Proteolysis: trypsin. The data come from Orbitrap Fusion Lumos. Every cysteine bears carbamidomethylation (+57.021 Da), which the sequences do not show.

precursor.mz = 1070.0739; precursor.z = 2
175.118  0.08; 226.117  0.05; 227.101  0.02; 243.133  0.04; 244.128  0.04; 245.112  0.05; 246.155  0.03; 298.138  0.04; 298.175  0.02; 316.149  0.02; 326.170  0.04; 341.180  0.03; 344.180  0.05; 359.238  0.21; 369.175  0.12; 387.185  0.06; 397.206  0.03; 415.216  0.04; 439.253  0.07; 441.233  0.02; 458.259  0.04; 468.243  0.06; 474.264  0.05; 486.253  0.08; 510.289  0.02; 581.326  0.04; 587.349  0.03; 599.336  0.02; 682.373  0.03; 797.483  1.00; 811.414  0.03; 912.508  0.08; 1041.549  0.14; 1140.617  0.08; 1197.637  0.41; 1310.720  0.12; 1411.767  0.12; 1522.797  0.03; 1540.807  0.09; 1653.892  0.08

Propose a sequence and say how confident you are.
AATE(me)VLETLGVEDPILDIAR
Certainty: high, 90%

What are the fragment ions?
y7	797.483
y11	1197.637
y3	359.238
y9	1041.549
y12	1310.720
b4-H2O	369.175
y13	1411.767
y14	1540.807
y10	1140.617
b5	486.253
y8	912.508
y15	1653.892
y1	175.118
internal DPIL	439.253
b4	387.185
b5-H2O	468.243
internal TE(me)	245.112
b3-H2O	226.117
internal TE(me)V	344.180
y4	474.264
internal ATE(me)V	415.216
b3	244.128
internal ATE(me)-H2O	298.138
internal DPI	326.170
internal E(me)V	243.133
a5	458.259
b6-H2O	581.326
y2	246.155
b8-H2O	811.414
y14-H2O	1522.797
y5	587.349
internal ATE(me)	316.149
internal TE(me)-H2O	227.101
b6	599.336

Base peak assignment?
For m/z 797.483, the assignment is y7: the last 7 residues (PILDIAR), charge 1+.